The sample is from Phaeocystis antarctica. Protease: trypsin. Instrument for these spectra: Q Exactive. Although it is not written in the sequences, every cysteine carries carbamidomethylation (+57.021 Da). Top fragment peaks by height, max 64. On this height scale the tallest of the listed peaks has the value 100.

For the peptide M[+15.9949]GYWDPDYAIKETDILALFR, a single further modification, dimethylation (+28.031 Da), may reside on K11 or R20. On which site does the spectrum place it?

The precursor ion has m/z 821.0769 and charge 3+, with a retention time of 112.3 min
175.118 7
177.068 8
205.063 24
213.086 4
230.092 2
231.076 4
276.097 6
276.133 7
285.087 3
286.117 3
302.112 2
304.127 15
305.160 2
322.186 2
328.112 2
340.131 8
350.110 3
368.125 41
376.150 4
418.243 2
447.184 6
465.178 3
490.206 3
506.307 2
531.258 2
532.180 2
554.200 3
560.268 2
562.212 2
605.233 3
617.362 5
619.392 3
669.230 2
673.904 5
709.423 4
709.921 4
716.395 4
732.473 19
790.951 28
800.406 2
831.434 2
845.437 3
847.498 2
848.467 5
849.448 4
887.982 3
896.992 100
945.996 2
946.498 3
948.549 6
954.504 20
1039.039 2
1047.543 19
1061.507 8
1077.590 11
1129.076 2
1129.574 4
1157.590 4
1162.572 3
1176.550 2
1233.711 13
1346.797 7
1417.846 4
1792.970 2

Supporting ion data: y_1 at 175.118, y_6 at 732.473 and y_9 at 1077.590. Fit: K11, not R20. The modified site is K11, giving M[+15.9949]GYWDPDYAIK[+28.0313]ETDILALFR.

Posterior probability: 90%
Interpreted peaks: 175.12 y_1; 177.07 a_2; 205.06 b_2; 213.09 int. DP; 302.11 int. WD; 304.13 b_3-CH4SO; 305.16 y_2-NH3; 322.19 y_2; 328.11 int. DPD; 340.13 a_3; 368.13 b_3; 376.15 int. PDY; 418.24 y_3-NH3; 447.18 int. PDYA; 465.18 int. YWD; 490.21 b_4-CH4SO; 506.31 y_4; 554.20 b_4; 560.27 int. PDYAI; 605.23 b_5-CH4SO; 617.36 y_10 2+; 619.39 y_5; 669.23 b_5; 673.90 y_11 2+; 709.42 y_12 2+; 709.92 y_12 2+ isotope; 716.40 int. PDYAIK[+28.0313]; 732.47 y_6; 790.95 y_13 2+; 847.50 y_7; 848.47 y_14 2+; 887.98 y_15-H2O 2+; 896.99 y_15 2+; 946.00 y_16-NH3 2+; 946.50 y_16-NH3 2+ isotope; 948.55 y_8; 954.50 y_16 2+; 1039.04 y_17-NH3 2+; 1047.54 y_17 2+; 1061.51 b_18-H2O 2+; 1077.59 y_9; 1129.08 y_18 2+; 1129.57 y_18 2+ isotope; 1157.59 y_19 2+; 1233.71 y_10; 1346.80 y_11; 1417.85 y_12; 1792.97 y_15